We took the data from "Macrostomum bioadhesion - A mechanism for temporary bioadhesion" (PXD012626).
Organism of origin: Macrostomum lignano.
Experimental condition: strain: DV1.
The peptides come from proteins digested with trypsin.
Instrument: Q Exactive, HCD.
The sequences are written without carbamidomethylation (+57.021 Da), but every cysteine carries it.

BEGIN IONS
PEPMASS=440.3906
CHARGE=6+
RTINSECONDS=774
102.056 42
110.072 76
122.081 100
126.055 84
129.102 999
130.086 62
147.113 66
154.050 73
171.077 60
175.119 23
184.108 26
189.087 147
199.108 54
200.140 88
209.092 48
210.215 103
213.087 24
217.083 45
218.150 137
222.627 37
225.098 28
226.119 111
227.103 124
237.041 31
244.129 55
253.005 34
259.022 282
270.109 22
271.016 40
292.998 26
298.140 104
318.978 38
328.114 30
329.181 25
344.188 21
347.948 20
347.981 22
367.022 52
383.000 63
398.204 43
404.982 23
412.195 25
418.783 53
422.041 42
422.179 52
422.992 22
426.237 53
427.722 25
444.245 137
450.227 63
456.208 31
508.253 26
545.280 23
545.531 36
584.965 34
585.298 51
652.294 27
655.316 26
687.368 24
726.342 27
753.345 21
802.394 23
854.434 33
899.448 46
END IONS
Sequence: PGDKQEAKPDDKPEAKSEDKPEAK
Est. probability: 85%
Other contenders: none of these (prob. 15%)
Modifications: none
Chemical formula: C111H181N31O43
Calculated monoisotopic mass: 2636.2930 Da
Share of listed intensity explained: 43%
Cleavages seen: 8 of 23
Ions assigned: 102.056: imm E, 129.102: y1-18, 130.086: y1-17, 147.113: y1, 200.140: y2-18, 218.150: y2, 222.627: y4^2+, 270.109: b3, 329.181: y3-18, 344.188: y6^2+, 398.204: b4, 426.237: y4-18, 427.722: b8^2+, 444.245: y4, 508.253: b5-18, 687.368: y6, 726.342: b7, 854.434: b8